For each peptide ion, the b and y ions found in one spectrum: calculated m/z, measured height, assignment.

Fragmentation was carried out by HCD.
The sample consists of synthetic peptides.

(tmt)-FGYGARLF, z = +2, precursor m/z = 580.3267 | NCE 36
166.086=19 = y1
279.170=14 = y2
377.239=21 = b1
434.260=19 = b2
435.271=5 = y3
441.245=100 = b6++
497.787=10 = b7++
506.309=12 = y4
563.330=13 = y5
597.323=35 = b3
654.345=65 = b4
725.382=39 = b5
726.393=19 = y6
783.415=60 = y7

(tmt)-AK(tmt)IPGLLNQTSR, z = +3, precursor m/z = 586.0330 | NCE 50
175.119=87 = y1
246.132=4 = y4++
262.151=22 = y2
301.207=95 = b1
329.736=68 = b2++
363.199=13 = y3
386.278=59 = b3++
434.805=4 = b4++
463.315=100 = b5++
491.257=11 = y4
519.857=34 = b6++
605.300=20 = y5
658.465=30 = b2
718.384=12 = y6
771.549=15 = b3
831.468=5 = y7
888.490=13 = y8
985.543=46 = y9
1098.627=4 = y10

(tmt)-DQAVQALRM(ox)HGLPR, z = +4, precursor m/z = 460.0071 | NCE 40
175.119=16 = y1
272.172=15 = y2
290.172=3 = y5++
345.197=33 = b1
385.256=3 = y3
442.277=19 = y4
473.256=100 = b2
498.282=2 = y8++
533.801=4 = y9++
544.293=83 = b3
556.325=3 = b8++
579.336=12 = y5
597.830=6 = y10++
643.361=12 = b4
647.364=1 = y11++
771.420=1 = b5
842.457=4 = b6

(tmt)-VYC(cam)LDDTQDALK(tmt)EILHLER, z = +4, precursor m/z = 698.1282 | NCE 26
175.119=9 = y1
277.656=9 = y4++
304.162=4 = y2
329.239=9 = b1
334.198=5 = y5++
390.740=3 = y6++
417.246=9 = y3
422.929=3 = y8+++
455.261=1 = y7++
460.624=1 = y9+++
484.303=9 = y10+++
492.302=27 = b2
522.645=4 = y11+++
554.305=26 = y4
565.331=5 = y12+++
599.014=14 = y13+++
633.890=30 = y8++
637.356=5 = y14+++
652.333=64 = b3
667.389=35 = y5
675.699=3 = y15+++
690.432=31 = y9++
725.951=54 = y10++
765.417=28 = b4
780.473=9 = y6
783.464=100 = y11++
791.756=3 = b16+++
847.494=57 = y12++
872.465=4 = b18+++
880.444=31 = b5
898.017=26 = y13++
909.515=15 = y7
940.995=3 = b12++
955.531=26 = y14++
995.471=42 = b6
1005.516=15 = b13++
1013.044=30 = y15++
1062.058=7 = b14++
1069.586=5 = y16++
1096.518=16 = b7
1118.600=4 = b15++
1339.604=3 = b9

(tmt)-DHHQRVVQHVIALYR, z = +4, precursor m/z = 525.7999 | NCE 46
175.119=100 = y1
301.830=7 = b5+++
310.161=5 = b3++
334.853=4 = b6+++
338.182=14 = y2
345.197=87 = b1
367.875=6 = b7+++
374.190=8 = b4++
410.562=4 = b8+++
451.266=15 = y3
452.241=60 = b5++
482.256=34 = b2
489.271=5 = b10+++
501.775=45 = b6++
522.303=70 = y4
551.309=55 = b7++
615.339=87 = b8++
619.315=15 = b3
635.388=82 = y5
683.868=7 = b9++
734.456=20 = y6
747.374=6 = b4
1101.611=5 = b7
1229.670=4 = b8

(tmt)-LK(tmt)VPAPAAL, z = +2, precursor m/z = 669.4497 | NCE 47
132.102=17 = y1
203.139=15 = y2
274.176=6 = y3
343.254=54 = b1
371.229=25 = y4
448.820=19 = b4++
484.339=100 = b5++
532.865=6 = b6++
539.319=2 = y6
568.384=10 = b7++
700.512=63 = b2
799.581=27 = b3
896.633=2 = b4
967.670=6 = b5

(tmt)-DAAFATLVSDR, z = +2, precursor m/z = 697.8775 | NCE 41
175.119=100 = y1
290.146=13 = y2
345.197=52 = b1
377.178=9 = y3
416.234=32 = b2
476.246=7 = y4
487.271=51 = b3
589.330=6 = y5
634.340=47 = b4
690.378=7 = y6
705.377=43 = b5
761.415=10 = y7
806.425=40 = b6
908.484=9 = y8
919.509=9 = b7
979.521=9 = y9
1018.577=3 = b8
1050.558=33 = y10
1220.636=5 = b10

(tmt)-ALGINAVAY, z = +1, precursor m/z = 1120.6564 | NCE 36
301.207=57 = b1
414.291=40 = b2
471.313=93 = b3
584.397=40 = b4
698.440=100 = b5
769.477=61 = b6
868.545=14 = b7
939.582=4 = b8

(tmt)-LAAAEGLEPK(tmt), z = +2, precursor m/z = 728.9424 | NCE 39
343.254=32 = b1
376.276=8 = y1
414.291=30 = b2
473.328=100 = y2
485.328=25 = b3
556.366=18 = b4
602.371=9 = y3
685.408=17 = b5
715.455=3 = y4
742.430=20 = b6
772.477=15 = y5
855.514=16 = b7
901.519=6 = y6
972.556=8 = y7
984.556=26 = b8
1043.593=7 = y8
1114.631=9 = y9